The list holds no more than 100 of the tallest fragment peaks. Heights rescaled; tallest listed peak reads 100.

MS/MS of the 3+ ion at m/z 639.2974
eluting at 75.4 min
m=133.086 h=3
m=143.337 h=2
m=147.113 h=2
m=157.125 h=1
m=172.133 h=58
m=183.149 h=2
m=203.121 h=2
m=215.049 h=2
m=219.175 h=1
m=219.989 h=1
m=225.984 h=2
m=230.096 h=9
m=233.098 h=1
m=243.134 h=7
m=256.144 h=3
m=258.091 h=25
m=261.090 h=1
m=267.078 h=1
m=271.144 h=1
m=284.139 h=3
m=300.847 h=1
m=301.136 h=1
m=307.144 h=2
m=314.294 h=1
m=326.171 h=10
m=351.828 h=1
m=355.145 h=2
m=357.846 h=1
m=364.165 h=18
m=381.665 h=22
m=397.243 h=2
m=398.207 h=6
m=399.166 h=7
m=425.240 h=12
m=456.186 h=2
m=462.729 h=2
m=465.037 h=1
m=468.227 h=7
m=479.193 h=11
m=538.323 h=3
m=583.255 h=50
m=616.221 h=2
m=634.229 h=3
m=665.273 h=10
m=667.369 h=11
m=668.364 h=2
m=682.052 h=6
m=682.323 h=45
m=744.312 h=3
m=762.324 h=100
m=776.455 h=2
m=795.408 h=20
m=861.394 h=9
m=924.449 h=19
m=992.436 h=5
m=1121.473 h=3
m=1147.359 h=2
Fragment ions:
147.113 → y1 +K
307.144 → y2 +C(+57.02)
364.165 → y3 +G
479.193 → y4 +D
665.273 → y5 +W
762.324 → y6 +P
381.665 → y6^2
861.394 → y7 +V
992.436 → y8 +M
1121.473 → y9 +E
258.091 → b2 +(+26.02)-AC(+57.02)
355.145 → b3 +P
468.227 → b4 +L
583.255 → b5 +D
682.323 → b6 +V
795.408 → b7 +L
924.449 → b8 +E
744.312 → y6-H2O
230.096 → a2
233.098 → int. EM-CO
243.134 → int. LE
256.144 → int. PW-CO
261.090 → int. EM
284.139 → int. PW
326.171 → int. PLD
399.166 → int. PWD
425.240 → int. PLDV
456.186 → int. PWDG
538.323 → int. PLDVL
616.221 → int. PWDGC(+57.02)
667.369 → int. PLDVLE
Proposed peptides:
1. (+26.02)-AC(+57.02)PLDVLEMVPWDGC(+57.02)K 90%
Modifications: an acetaldehyde adduct on the N-terminus, carbamidomethylation on C2 and carbamidomethylation on C15 | Calculated monoisotopic mass: 1914.8678 Da | Matched intensity: 79% | Bond coverage: 14 of 15 | From protein: Photosystem I iron-sulfur center (psaC, P32422) | Position in protein: 20-35

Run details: The sample was taken from Synechocystis sp. PCC 6803 substr. GT-I. Experimental condition: strain: PCC 6803 substrain GT-I; material: cells; medium: BG-11; setting: turbidostat photobioreactor, artificial day-night light regime, 7% CO2. enzyme=trypsin. Acquisition details: instrument Q Exactive HF, fragmentation HCD.